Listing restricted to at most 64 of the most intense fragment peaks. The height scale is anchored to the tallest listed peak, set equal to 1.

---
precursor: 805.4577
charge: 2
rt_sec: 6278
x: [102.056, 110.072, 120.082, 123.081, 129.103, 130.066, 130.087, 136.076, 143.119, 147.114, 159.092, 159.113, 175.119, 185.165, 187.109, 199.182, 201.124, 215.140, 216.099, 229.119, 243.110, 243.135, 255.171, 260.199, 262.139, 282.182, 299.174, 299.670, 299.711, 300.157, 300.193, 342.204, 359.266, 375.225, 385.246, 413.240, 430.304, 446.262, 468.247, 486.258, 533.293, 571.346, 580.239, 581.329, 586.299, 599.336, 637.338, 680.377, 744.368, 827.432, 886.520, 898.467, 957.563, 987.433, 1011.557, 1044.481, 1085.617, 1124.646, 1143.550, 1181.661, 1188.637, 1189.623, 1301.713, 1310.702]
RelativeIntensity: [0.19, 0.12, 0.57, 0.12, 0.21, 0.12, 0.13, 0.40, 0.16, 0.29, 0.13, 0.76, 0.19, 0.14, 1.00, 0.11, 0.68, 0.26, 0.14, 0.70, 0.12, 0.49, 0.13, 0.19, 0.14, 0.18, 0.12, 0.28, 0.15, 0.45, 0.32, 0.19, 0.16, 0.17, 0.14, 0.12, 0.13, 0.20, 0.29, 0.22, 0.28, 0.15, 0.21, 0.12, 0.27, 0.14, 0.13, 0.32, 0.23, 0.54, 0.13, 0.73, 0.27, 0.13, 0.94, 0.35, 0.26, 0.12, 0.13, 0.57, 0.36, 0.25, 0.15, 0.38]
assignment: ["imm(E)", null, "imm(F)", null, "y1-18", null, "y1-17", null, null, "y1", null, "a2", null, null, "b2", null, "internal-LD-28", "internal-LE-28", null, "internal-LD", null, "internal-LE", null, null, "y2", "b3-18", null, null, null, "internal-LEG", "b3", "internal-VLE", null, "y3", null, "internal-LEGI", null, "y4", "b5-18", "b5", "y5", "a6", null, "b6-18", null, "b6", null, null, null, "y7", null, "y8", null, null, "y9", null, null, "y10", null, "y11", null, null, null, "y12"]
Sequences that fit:
  SVLEGIIAFFSALDK (confidence 90%)
Calculated mass: 1608.8763 Da | Precursor mass error: +15.2 ppm | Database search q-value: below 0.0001

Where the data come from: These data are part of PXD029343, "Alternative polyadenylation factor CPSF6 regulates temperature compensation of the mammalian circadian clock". Organism of origin: Homo sapiens. Experimental condition: strain: U-2 OS; material: cells. The peptides result from digestion with trypsin. These are HCD spectra acquired on Q Exactive HF.